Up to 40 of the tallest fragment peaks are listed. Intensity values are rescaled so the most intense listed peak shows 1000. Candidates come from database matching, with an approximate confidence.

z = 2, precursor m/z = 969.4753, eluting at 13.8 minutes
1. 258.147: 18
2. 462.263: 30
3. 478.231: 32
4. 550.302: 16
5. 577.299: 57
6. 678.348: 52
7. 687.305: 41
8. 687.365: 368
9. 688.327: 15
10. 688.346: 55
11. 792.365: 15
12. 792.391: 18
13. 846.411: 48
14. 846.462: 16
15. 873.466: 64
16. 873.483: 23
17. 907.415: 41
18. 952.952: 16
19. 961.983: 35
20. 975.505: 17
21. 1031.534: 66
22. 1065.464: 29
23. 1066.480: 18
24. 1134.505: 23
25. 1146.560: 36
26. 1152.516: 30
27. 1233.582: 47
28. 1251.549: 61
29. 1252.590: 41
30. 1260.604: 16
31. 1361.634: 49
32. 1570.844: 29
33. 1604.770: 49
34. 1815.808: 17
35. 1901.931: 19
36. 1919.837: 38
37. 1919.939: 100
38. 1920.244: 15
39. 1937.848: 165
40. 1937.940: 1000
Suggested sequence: FVSSGVTNDGTSVPQSVEK, very high
Theoretical neutral mass: 1936.9378 Da
Explained intensity: 73%
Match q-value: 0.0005
Fragment matches:
m/z 258.147: y(2)-H2O+
m/z 462.263: y(4)+
m/z 478.231: b(5)+
m/z 577.299: b(6)+
m/z 678.348: b(7)+
m/z 687.365: y(6)+
m/z 792.391: b(8)+
m/z 846.411: y(17)++
m/z 873.466: y(8)+
m/z 907.415: b(9)+
m/z 1031.534: y(10)+
m/z 1065.464: b(11)+
m/z 1134.505: b(12)-H2O+
m/z 1146.560: y(11)+
m/z 1152.516: b(12)+
m/z 1233.582: b(13)-H2O+
m/z 1260.604: y(12)+
m/z 1361.634: y(13)+
m/z 1604.770: y(16)+
m/z 1937.940: precursor+

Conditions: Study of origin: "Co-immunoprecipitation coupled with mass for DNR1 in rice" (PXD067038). The biological material was derived from Oryza sativa. Sample details: strain: Zhonghua 11; genotype: pAct::DNR1-Flag transgenic; treatment: anti-Flag co-immunoprecipitation of DNR1-Flag; extract: anti-Flag immunoprecipitate, gel band. Proteolysis: trypsin. Precursors were fragmented using CID; instrument: autoflex.